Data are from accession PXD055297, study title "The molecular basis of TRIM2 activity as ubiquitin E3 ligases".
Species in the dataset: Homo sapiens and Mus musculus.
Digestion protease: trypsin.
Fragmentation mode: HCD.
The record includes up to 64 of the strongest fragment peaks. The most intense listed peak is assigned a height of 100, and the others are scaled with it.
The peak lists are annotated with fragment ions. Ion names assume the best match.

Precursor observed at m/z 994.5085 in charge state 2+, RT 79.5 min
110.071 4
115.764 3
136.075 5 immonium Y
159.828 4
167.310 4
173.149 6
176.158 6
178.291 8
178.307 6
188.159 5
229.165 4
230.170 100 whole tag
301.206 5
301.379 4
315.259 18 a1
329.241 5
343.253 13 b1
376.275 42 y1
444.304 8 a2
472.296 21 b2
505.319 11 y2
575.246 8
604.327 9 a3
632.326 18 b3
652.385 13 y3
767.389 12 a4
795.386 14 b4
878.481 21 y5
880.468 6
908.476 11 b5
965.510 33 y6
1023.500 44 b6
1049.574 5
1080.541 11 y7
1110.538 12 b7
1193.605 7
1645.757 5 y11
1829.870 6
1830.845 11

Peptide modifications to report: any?
Yes, specifically a TMT 6/10/11-plex tag on the N-terminus, carbamidomethylation on C3 and a TMT 6/10/11-plex tag on K12.

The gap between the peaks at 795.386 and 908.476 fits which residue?
The difference is 113.090, which corresponds to leucine or isoleucine (L/I), residue mass 113.084.

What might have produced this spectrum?
(+229.16)-LEC(+57.02)YLDSPEFEK(+229.16) - high, 99%

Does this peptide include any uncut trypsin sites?
Zero missed sites.

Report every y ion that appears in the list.
y1, y2, y3, y5, y6, y7 and y11.